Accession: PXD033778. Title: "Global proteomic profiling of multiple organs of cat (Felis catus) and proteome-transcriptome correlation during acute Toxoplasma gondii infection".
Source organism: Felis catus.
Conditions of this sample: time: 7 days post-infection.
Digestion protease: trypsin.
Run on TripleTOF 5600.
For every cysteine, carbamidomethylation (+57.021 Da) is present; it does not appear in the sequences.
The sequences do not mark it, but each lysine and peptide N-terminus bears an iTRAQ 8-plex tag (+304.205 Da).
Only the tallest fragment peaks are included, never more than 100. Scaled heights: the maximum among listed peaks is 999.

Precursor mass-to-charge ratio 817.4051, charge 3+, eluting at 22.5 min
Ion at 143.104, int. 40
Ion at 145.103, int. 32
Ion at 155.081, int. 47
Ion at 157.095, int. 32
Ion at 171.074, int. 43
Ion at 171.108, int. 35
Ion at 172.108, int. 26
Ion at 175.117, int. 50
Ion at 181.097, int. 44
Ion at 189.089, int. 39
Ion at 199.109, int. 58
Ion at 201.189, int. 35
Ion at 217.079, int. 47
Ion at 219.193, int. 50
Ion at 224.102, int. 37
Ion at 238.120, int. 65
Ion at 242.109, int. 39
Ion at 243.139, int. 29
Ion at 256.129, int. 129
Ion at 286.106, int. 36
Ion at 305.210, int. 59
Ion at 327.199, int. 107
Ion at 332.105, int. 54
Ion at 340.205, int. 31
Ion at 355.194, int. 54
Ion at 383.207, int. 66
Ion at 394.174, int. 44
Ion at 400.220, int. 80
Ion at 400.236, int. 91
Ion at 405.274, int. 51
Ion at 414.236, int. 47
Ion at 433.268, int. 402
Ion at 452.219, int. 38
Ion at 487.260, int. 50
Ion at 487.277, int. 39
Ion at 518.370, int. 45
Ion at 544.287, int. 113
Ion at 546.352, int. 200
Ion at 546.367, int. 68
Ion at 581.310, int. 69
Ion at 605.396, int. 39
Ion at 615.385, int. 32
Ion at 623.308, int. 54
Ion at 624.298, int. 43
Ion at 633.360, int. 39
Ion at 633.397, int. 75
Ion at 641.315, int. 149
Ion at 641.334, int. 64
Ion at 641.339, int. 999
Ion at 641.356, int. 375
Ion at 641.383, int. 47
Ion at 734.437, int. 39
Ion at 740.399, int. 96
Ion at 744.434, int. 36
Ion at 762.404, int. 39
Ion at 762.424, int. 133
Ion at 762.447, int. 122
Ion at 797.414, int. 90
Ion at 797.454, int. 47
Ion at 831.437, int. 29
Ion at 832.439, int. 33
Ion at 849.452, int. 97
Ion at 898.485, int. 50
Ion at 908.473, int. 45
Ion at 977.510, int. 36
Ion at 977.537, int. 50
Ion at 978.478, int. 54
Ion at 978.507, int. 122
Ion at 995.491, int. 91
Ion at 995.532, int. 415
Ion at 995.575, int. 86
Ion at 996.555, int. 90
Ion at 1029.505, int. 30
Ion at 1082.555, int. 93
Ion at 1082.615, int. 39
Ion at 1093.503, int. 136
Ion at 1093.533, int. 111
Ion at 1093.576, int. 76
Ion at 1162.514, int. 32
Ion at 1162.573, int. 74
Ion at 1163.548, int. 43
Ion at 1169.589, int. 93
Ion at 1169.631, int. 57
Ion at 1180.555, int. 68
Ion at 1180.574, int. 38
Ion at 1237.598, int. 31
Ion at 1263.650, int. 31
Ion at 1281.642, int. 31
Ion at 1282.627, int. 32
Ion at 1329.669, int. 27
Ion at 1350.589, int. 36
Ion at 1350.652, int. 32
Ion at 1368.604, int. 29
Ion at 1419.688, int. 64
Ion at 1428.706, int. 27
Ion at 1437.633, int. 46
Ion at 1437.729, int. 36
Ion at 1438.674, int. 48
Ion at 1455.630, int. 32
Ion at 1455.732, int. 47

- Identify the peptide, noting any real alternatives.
  QLSESEDSTSSPTGVPGSPAGR
Reliability: almost certain

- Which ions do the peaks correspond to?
  y11 (995.53); b1 (433.27); b2 (546.35); b4 (762.42); int. PTG (256.13); b6 (978.51); y6 (544.29); b7 (1093.53); b5 (849.45); y8 (740.40); y13 (1169.59); y12 (1082.56); y4 (400.24); y9 (797.41); b3 (633.40); b8-H2O (1162.57); b8 (1180.56); y4-NH3 (383.21); int. PTG-H2O (238.12); y7 (641.33); cleaved tag (305.21); int. SED (332.11); int. PTGV (355.19); a1 (405.27); y1 (175.12); y5 (487.26); y10 (898.49); b11-NH3 (1438.67); a2 (518.37); y7-NH3 (624.30); b8-NH3 (1163.55); a3 (605.40); a4 (734.44); b4-H2O (744.43); y11-H2O (977.51); b5-NH3 (832.44); b3-H2O (615.39); b10-H2O (1350.65); b5-H2O (831.44)